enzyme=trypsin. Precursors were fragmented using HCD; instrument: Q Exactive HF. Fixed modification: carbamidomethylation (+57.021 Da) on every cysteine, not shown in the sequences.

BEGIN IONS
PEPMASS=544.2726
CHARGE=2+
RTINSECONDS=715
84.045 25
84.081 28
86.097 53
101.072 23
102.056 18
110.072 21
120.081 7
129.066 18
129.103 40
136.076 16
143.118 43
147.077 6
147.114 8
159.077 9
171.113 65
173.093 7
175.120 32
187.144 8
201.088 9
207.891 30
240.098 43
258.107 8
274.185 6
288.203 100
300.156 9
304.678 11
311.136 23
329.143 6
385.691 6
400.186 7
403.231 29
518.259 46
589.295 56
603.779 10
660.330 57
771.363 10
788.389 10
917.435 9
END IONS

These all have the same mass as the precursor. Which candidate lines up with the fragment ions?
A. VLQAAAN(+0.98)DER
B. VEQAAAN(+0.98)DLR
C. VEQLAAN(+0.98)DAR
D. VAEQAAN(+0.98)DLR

D (VAEQAAN(+0.98)DLR).

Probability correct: 99%
Interpreted peaks: y(1) 175.120 | y(2) 288.203 | y(3) 403.231 | y(4) 518.259 | y(5) 589.295 | y(6) 660.330 | y(7) 788.389 | y(8) 917.435 | b(2) 171.113 | b(3) 300.156 | y(7)-NH3 771.363 | y(7)-H2O²⁺ 385.691 | a(2) 143.118 | int AE-CO 173.093 | int AE 201.088 | int EQ-H2O 240.098 | int EQ 258.107 | int AEQA 400.186 | immonium E-H2O 84.045 | immonium L/I 86.097 | immonium Q 101.072 | immonium E 102.056